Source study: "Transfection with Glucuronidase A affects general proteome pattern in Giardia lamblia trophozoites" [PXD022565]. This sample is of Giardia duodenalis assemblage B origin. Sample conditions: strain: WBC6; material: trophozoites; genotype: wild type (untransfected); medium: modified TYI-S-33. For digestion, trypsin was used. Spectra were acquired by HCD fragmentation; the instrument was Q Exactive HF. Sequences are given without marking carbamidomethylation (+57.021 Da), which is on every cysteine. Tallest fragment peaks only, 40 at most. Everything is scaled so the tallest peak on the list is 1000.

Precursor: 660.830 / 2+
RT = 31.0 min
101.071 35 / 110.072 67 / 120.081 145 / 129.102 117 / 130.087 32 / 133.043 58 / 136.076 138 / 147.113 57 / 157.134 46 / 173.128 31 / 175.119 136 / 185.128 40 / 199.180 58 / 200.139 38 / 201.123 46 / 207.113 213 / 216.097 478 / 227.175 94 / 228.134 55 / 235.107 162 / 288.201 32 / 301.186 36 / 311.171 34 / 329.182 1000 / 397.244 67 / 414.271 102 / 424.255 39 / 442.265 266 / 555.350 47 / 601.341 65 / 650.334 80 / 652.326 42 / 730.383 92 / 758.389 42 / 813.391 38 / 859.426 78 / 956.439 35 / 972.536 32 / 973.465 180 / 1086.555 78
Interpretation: SFLNEENQALR - firm, 99%
Calculated mass: 1319.6470 Da | Cleavages seen: 7 of 10 | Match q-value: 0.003 | Measured neutral mass: 1319.645 Da | Residues the ladder does not order: S1-F2, N7-A9
Assignments: immonium Q (101.071); immonium F (120.081); y1 (175.119); a2 (207.113); b2 (235.107); y2 (288.201); y5 (601.341); y6 (730.383); y7 (859.426); y8-NH3 (956.439); y8 (973.465); y9 (1086.555)